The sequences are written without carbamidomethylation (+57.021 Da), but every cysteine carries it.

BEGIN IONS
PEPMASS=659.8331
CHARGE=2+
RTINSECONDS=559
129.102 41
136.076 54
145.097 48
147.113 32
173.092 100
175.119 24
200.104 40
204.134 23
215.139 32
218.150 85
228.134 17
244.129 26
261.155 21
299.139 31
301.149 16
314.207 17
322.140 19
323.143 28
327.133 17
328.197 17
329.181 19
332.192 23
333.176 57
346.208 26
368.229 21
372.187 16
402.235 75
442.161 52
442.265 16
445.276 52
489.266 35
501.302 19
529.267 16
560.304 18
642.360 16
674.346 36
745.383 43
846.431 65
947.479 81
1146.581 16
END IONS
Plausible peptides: {"TAAQTTANASPSAK": 0.99}
Modified residues: none
Formula: C53H91N17O22
Mass error: -0.6 ppm
Matched intensity: 57%
Source protein: Protein interacting with poly(A)-binding protein (A0A0F7SFX8)
Location: 592-605
Protein's organism: Phaffia rhodozyma
Stretches of unproven order: T1-A2, P11-S12
Peaks accounted for: 129.102 (y1-H2O), 145.097 (a2), 147.113 (y1), 173.092 (b2), 200.104 (int. AQ), 218.150 (y2), 244.129 (b3), 301.149 (int. AQT), 372.187 (b4), 402.235 (y4), 489.266 (y5), 529.267 (y11-H2O 2+), 560.304 (y6), 674.346 (y7), 745.383 (y8), 846.431 (y9), 947.479 (y10), 1146.581 (y12)

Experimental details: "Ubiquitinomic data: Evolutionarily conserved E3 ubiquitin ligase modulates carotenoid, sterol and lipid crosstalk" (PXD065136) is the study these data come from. Sampled organism(s): Phaffia rhodozyma. Experimental condition: strain: CBS 6938; material: cells; time: 12 h culture; extract: K-ε-GG ubiquitin remnant peptide enrichment. The proteins underwent trypsin digestion. Instrument: Q Exactive HF-X, HCD.